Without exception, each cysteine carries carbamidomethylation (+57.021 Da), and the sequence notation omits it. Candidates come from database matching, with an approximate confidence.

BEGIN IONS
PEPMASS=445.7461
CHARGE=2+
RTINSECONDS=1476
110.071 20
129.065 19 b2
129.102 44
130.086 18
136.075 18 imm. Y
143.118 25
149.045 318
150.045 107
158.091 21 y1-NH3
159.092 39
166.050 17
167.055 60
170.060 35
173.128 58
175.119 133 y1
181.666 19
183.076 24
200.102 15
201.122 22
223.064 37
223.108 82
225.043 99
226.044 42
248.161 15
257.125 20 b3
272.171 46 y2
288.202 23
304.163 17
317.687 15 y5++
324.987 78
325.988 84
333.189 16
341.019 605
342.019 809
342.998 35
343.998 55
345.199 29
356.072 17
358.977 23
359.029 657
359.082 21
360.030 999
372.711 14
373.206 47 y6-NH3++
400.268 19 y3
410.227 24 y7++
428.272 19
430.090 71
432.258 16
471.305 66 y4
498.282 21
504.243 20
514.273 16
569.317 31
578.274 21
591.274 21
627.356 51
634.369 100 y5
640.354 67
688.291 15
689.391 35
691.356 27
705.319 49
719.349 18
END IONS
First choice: AGQYAKPR
Conf.: fairly confident
Chemical formula: C39H63N13O11 | Error: +0.7 ppm | Matched intensity: 9% | From protein: Phospho-2-dehydro-3-deoxyheptonate aldolase AroG (aroG, O53512) | Protein positions: 128-135 | Species: Mycobacterium tuberculosis

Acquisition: The origin of the sample is Mycobacterium tuberculosis H37Rv. Proteins were cut into peptides with trypsin. The experiment used Orbitrap Eclipse as its mass spectrometer.